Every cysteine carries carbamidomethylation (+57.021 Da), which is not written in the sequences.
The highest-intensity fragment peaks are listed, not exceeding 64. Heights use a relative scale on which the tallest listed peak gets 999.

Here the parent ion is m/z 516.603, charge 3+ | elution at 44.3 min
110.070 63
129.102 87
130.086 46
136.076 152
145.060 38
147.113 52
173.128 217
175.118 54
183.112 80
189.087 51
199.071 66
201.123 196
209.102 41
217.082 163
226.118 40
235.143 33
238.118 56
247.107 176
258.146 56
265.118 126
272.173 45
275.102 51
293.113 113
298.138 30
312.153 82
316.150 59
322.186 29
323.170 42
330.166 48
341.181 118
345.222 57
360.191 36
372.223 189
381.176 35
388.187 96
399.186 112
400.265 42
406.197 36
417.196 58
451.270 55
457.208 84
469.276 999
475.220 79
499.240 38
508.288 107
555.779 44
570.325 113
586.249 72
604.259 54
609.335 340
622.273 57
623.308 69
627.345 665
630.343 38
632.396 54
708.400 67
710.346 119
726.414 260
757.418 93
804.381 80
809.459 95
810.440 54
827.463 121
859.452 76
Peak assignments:
y1 +K: 147.11
y3 +PQ: 372.22
y4 +P: 469.28
y4(2+): 235.14
y5 +T: 570.33
y6 +G: 627.35
y7 +V: 726.41
y8 +T: 827.46
b2 +EY: 293.11
b3 +L: 406.20
b5 +SE: 622.27
y1-H2O: 129.10
y1-NH3: 130.09
y2-NH3: 258.15
y6-H2O: 609.34
y7-H2O: 708.40
y8-NH3: 810.44
b2-H2O: 275.10
b3-H2O: 388.19
b4-H2O: 475.22
b5-H2O: 604.26
b7-H2O: 804.38
a2: 265.12
int LS-CO: 173.13
int LS-H2O: 183.11
int SE-CO: 189.09
int SE-H2O: 199.07
int LS: 201.12
int SE: 217.08
int PQ: 226.12
int SEV-H2O: 298.14
int LSE-H2O: 312.15
int SEV: 316.15
int PPQ: 323.17
int LSE: 330.17
int SEVT: 417.20
immonium Y: 136.08
Rank 1: EYLSEVTVGTPPQK
Confidence: secure
Modified residues: none | Chemical formula: C69H110N16O24 | Intensity explained: 73% | Bond coverage: 10 of 13 | Neutral mass: 1546.787 Da

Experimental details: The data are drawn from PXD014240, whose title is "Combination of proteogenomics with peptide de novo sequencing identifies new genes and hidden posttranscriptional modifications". The sample under study is from Sordaria macrospora. Cleaved with trypsin.